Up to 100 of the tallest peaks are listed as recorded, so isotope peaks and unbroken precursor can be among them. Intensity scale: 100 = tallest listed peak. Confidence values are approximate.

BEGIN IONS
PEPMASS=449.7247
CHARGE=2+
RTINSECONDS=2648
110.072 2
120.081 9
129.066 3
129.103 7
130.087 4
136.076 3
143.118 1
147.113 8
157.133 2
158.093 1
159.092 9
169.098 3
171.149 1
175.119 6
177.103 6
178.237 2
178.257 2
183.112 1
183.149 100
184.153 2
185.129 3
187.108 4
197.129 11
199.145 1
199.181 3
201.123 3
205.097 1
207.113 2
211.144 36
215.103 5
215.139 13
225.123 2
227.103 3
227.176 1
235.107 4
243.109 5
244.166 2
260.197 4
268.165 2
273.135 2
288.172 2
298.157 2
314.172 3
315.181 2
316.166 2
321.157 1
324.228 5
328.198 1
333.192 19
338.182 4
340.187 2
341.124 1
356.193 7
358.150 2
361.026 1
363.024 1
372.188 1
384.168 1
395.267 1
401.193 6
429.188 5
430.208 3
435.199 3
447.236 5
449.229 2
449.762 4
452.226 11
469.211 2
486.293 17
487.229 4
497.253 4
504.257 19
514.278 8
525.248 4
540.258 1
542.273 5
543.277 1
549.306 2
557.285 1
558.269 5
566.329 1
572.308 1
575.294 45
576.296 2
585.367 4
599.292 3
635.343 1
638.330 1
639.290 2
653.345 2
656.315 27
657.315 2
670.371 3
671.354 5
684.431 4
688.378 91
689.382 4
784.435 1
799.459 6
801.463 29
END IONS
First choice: EIGFNYR
Est. probability: 90%
Mods: none
Formula: C41H59N11O12
Theoretical neutral mass: 897.4345 Da
Precursor mass error: +0.4 ppm
Intensity explained: 13%
Backbone bonds with an ion: 5 of 6
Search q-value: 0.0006
Measured neutral mass: 897.435 Da
Peak annotations: {"120.08": "imm. F", "136.08": "imm. Y", "158.09": "y(1)-17", "175.12": "y(1)", "215.14": "a(2)", "225.12": "b(2)-18", "321.16": "y(2)-17", "338.18": "y(2)", "435.20": "y(3)-17", "452.23": "y(3)", "599.29": "y(4)", "639.29": "y(5)-17", "656.32": "y(5)", "657.32": "y(5)+i"}
Likely co-fragmented peptide: VDVVPEIK/2 at m/z 449.77, with y(1) 147.11, b(2) 215.10, y(2) 260.20, b(3) 314.17, y(4) 486.29, y(6) 684.43, y(7) 799.46

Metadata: Sample: Moorella thermoacetica ATCC 39073. The protein sample was treated with trypsin for digestion. MS/MS on Orbitrap Fusion Lumos, fragmentation by HCD.